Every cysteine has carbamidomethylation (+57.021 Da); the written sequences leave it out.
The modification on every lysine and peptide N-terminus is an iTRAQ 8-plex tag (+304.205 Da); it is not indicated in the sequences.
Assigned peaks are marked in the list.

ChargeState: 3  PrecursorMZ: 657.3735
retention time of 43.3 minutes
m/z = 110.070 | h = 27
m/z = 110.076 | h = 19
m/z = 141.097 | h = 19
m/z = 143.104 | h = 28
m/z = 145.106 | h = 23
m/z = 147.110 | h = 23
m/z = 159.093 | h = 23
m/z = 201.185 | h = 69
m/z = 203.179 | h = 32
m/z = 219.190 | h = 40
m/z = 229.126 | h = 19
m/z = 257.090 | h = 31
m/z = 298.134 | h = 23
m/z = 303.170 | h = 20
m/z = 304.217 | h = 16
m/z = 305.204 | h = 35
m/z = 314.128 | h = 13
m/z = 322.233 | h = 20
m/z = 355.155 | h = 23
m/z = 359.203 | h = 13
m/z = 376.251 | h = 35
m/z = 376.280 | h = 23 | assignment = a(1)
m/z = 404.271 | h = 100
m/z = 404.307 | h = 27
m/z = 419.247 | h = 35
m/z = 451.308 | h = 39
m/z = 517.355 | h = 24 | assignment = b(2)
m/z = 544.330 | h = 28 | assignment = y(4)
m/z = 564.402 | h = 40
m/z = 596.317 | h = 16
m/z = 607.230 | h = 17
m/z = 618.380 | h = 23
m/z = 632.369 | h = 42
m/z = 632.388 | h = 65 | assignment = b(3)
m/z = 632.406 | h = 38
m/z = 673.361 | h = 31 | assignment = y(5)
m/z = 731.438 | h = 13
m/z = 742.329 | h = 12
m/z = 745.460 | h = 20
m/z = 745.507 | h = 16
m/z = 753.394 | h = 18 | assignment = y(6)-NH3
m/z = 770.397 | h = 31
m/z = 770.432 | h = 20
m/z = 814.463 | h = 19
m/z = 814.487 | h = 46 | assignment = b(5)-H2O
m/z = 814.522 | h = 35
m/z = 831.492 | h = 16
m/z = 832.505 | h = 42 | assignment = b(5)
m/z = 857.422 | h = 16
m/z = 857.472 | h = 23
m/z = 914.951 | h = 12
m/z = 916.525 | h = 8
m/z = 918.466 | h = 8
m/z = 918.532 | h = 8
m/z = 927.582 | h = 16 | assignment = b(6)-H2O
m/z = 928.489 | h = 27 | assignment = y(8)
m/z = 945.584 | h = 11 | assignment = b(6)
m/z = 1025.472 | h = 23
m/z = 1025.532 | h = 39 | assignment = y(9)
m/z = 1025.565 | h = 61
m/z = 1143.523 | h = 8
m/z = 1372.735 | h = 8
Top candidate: VLDISIPASPEQIQR (99%)
Elemental formula: C80[13C]7H148N23[15N]O27
Explained intensity: 22%
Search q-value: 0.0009
Source protein: Laminin subunit beta-2 (Lamb2, P15800)
Precursor neutral mass: 1969.099 Da
Order taken from the database: V1-L2, I4-S5, A8-P10, Q12-R15

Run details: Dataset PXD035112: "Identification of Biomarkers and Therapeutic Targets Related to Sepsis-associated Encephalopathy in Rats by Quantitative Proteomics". Sample origin: Rattus norvegicus. Sample details: strain: Sprague-Dawley; material: whole brain tissue; time: 24 h after surgery; mixed groups: cecal ligation and puncture sepsis and sham surgery. Proteolysis was carried out with trypsin. Instrument: TripleTOF 5600.